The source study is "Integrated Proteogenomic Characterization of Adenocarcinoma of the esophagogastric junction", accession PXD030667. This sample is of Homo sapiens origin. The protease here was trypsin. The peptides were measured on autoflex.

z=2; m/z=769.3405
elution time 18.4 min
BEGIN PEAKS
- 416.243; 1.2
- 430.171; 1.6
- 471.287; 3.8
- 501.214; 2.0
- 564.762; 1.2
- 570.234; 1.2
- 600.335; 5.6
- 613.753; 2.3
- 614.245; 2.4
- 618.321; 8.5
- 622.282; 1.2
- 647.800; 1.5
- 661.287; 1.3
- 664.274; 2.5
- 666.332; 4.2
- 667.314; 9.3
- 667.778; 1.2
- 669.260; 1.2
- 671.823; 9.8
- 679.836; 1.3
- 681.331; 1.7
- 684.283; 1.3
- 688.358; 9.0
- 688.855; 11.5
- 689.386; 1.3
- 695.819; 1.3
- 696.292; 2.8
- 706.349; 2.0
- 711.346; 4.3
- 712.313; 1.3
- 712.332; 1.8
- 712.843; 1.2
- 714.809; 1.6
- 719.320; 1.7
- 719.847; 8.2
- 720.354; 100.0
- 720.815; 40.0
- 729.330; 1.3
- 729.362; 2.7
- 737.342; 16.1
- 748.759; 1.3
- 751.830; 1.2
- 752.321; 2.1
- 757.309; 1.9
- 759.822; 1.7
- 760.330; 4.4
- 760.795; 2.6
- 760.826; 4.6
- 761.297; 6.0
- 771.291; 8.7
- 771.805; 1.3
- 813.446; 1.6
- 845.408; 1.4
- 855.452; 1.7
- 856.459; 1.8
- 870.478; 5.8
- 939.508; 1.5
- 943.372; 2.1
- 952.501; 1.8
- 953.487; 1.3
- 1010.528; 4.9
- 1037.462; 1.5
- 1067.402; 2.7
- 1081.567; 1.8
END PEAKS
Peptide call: M(ox)GPGAAS(ph)GGERPNLK
Certainty: very high, 99%
Calculated mass: 1536.6756 Da; Share of listed intensity explained: 52%; Backbone bonds with an ion: 8 of 14
Marked peaks: prec-H3PO4^2 (720.354) | prec-CH4SO^2 (737.342) | y13^2 (667.314) | y13-H3PO4^2 (618.321) | y8 (870.478) | y10-H3PO4 (1010.528) | prec-NH3^2 (760.826) | prec-H2O^2 (760.330) | y4 (471.287) | b14^2 (696.292) | b11 (1067.402) | b6 (501.214) | y11-H3PO4 (1081.567) | b5 (430.171) | y7 (813.446) | y9 (1037.462) | y9-H3PO4 (939.508) | y14^2 (695.819) | b9-H3PO4 (684.283) | b7-H3PO4 (570.234)